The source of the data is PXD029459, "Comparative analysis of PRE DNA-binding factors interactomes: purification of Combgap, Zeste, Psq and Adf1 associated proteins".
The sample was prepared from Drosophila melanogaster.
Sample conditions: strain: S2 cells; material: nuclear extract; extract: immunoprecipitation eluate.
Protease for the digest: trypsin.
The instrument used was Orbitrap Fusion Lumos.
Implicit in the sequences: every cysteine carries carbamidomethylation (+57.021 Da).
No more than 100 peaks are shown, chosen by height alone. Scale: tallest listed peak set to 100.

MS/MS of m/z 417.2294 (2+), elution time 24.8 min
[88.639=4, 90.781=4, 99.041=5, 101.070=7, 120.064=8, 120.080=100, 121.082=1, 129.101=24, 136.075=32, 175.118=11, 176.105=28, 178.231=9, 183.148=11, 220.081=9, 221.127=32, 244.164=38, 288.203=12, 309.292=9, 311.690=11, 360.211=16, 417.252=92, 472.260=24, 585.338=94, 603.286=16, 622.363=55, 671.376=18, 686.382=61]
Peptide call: FTLNNPK [95%]
Mods: none
Chemical formula: C38H60N10O11
Calculated mass: 832.4443 Da
Mass error: -0.1 ppm
Matched intensity: 51%
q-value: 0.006
Protein's organism: Drosophila melanogaster
Order not shown by the fragments: P6-K7
Fragment ions: immonium F 120.080, immonium F isotope 121.082, y1-H2O 129.101, a2 221.127, y2 244.164, y4 472.260, y5 585.338, y6 686.382